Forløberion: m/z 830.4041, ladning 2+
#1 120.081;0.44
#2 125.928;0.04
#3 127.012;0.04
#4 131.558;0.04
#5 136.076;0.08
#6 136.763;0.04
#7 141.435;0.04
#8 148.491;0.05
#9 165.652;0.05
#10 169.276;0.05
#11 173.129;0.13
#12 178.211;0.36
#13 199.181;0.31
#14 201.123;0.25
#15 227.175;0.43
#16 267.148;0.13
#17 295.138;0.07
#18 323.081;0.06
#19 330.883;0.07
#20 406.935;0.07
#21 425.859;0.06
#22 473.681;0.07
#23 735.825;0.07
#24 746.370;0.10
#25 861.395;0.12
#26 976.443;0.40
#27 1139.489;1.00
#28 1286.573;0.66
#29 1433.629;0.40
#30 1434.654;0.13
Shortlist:
* ILFFYDDQQDLSR, probability 0.99
Mods: none
Monoisotopic mass: 1658.7940 Da
Error: -0.2 ppm
Intensity explained: 75%
Backbone bonds with an ion: 6 of 12
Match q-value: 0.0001
From protein: Ubiquitin-protein ligase E3C (LOC113501769, A0A7E5WEE7)
Protein positions: 97-109
Taxon: Trichoplusia ni
Measured neutral mass: 1658.794 Da
Residues the ladder does not order: Q8-R13
Assigned peaks:
#1 120.081;0.44 [imm. F]
#2 125.928;0.04 [unknown]
#3 127.012;0.04 [unknown]
#4 131.558;0.04 [unknown]
#5 136.076;0.08 [imm. Y]
#6 136.763;0.04 [unknown]
#7 141.435;0.04 [unknown]
#8 148.491;0.05 [unknown]
#9 165.652;0.05 [unknown]
#10 169.276;0.05 [unknown]
#11 173.129;0.13 [internal-LS-CO]
#12 178.211;0.36 [unknown]
#13 199.181;0.31 [a2]
#14 201.123;0.25 [internal-LS]
#15 227.175;0.43 [b2]
#16 267.148;0.13 [unknown]
#17 295.138;0.07 [unknown]
#18 323.081;0.06 [unknown]
#19 330.883;0.07 [unknown]
#20 406.935;0.07 [unknown]
#21 425.859;0.06 [unknown]
#22 473.681;0.07 [unknown]
#23 735.825;0.07 [unknown]
#24 746.370;0.10 [y6]
#25 861.395;0.12 [y7]
#26 976.443;0.40 [y8]
#27 1139.489;1.00 [y9]
#28 1286.573;0.66 [y10]
#29 1433.629;0.40 [y11]
#30 1434.654;0.13 [unknown]

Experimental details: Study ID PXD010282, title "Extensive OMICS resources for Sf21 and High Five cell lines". The study's record names Spodoptera frugiperda and Trichoplusia ni. Experimental condition: strain: High Five; material: cells; extract: tryptic peptides, high pH reversed-phase prefractionated; method: MaxQuant Andromeda peak list, HCD FTMS. Proteolysis: trypsin. Peaks come from MaxQuant's processed lists, in which most multiply charged fragments are given as 1+.